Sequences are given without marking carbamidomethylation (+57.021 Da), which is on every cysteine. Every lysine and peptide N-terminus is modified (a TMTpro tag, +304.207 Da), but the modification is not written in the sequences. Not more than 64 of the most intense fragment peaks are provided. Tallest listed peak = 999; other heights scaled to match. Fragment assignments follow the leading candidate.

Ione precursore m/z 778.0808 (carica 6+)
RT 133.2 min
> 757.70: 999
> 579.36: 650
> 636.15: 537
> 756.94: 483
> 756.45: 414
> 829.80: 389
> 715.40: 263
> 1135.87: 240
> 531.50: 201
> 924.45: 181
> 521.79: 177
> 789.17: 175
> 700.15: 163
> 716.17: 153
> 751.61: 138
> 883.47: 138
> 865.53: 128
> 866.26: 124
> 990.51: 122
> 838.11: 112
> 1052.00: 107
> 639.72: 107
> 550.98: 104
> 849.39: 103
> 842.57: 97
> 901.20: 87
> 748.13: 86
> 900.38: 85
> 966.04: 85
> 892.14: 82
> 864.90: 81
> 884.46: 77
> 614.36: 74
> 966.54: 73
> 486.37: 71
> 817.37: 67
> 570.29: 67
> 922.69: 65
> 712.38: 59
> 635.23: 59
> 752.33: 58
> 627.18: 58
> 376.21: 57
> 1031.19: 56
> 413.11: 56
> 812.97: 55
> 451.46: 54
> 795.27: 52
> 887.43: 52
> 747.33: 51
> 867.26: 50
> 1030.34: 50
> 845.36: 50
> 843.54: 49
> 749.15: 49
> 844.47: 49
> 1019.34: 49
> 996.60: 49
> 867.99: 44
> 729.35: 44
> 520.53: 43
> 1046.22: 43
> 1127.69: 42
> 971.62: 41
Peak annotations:
y1+	451.46
y5++	521.79
b2+	531.50
y2+	614.36
b10++	700.15
y8++	715.40
y3+	751.61
b11++	756.45
y10++	829.80
y18+++	838.11
b5+	842.57
b5+ isotope	843.54
y21+++	924.45
y13++	966.04
b6+	971.62
y23+++	990.51
y25+++	1052.00
y16++	1135.87
Candidate: IIPTLEEGLQLPSPTATSQLPLESDAVECLNYQHYK
Certainty: 99%
Competing matches: none
Formula: C196[13C]14H334N46[15N]4O66S
Calculated monoisotopic mass: 4662.4388 Da
Precursor error: +0.5 ppm
Bond coverage: 16 of 35
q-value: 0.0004
Observed mass: 4662.441 Da

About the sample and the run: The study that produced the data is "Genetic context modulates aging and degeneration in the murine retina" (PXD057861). The sample derives from Mus musculus. Proteomics part of a multi-omics study of retinal aging across nine genetically diverse mouse strains (C57BL/6J, 129S1/SvImJ, NZO/HlLtJ, WSB/EiJ, CAST/EiJ, PWK/PhJ, NOD/ShiLtJ, A/J, BALB/cJ) at 4, 12 and 18+ months in both sexes. Retinal samples were randomized into TMTpro 16-plex multiplexes with a pooled carrier channel, so each run mixes strains and ages. Experimental condition: material: retina; mixed conditions: nine mouse strains at 4, 12 and 18 months, both sexes, plus pooled carrier channel. The peptides come from proteins digested with trypsin. How were the spectra acquired? On Orbitrap Eclipse, using CID. Fragments were measured at unit resolution, so match them within 0.5 m/z.